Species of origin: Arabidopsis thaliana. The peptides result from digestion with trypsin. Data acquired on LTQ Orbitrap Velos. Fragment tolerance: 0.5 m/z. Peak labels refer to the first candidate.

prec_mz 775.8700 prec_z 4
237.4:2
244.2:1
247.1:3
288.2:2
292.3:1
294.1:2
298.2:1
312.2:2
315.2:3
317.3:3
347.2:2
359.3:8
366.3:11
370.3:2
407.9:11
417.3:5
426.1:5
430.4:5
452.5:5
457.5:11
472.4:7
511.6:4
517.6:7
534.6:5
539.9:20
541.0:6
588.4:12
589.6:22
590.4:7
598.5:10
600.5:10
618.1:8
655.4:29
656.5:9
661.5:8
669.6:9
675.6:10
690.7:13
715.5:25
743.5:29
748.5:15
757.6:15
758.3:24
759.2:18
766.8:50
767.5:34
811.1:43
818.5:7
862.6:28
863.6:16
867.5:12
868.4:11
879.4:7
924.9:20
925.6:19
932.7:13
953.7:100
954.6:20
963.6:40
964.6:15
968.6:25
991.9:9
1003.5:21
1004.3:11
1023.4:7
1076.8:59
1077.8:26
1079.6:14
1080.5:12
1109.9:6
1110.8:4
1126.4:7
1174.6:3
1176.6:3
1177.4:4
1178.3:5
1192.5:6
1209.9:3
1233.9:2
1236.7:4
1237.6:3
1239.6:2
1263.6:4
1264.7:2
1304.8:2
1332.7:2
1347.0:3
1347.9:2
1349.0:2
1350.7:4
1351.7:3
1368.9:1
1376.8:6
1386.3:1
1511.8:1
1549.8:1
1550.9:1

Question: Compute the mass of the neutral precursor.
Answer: Computed: 3099.451 Da. Method: (m/z − 1.00728) × 4.

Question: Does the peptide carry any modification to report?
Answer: Yes, it bears oxidation on M22.

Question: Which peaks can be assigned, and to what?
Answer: y14^2 at 811.1; y17^2 +GDL at 953.7; y18^2 +V at 1003.5; y19^2 +F at 1076.8; y20^2 +V at 1126.4; y21^2 +T at 1176.6; b11^2 at 598.5; b15-H2O^2 at 767.5; y15^2 or y7-H2O at 867.5; y16^2 or y25^3 at 924.9

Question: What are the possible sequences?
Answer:
1. QAEGPEHTVFVGDLAPDVTDHM(+15.99)LTETFK (98%)

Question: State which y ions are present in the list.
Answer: y14, y17, y18, y19, y20 and y21.

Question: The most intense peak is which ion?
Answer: Peak at m/z 953.7, assigned y17^2: the last 17 residues (GDLAPDVTDHMLTETFK), charge 2+.

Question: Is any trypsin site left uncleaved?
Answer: None were missed.

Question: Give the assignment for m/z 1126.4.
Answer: m/z 1126.4 is assigned as y20^2, that is, the last 20 residues (VFVGDLAPDVTDHMLTETFK), charge 2+.